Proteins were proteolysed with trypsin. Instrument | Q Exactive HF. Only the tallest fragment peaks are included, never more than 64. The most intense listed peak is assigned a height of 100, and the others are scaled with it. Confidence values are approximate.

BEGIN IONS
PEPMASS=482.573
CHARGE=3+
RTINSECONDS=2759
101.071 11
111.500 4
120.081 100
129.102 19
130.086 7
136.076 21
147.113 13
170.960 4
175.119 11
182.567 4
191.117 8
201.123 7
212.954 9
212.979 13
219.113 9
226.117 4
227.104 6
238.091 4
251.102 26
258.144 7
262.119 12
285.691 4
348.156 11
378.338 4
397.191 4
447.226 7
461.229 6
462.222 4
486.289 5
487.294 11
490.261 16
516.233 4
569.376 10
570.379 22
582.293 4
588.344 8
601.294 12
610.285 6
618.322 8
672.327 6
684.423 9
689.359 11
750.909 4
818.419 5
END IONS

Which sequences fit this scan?
FAEVYFAQSQQK (confidence 99%)

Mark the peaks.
{"120.081": "immonium F", "136.076": "immonium Y", "129.102": "y1-H2O+", "490.261": "y4+", "147.113": "y1+", "601.294": "y5-NH3+", "101.071": "immonium Q", "348.156": "b3+", "689.359": "y6+", "219.113": "b2+", "191.117": "a2+", "618.322": "y5+", "258.144": "y2-NH3+", "130.086": "y1-NH3+", "447.226": "b4+", "610.285": "b5+", "672.327": "y6-NH3+", "818.419": "y7-H2O+", "582.293": "a5+"}

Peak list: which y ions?
y1, y4, y5 and y6.

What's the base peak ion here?
m/z 120.081 represents immonium F, namely the immonium ion of phenylalanine.

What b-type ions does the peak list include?
b2, b3, b4 and b5.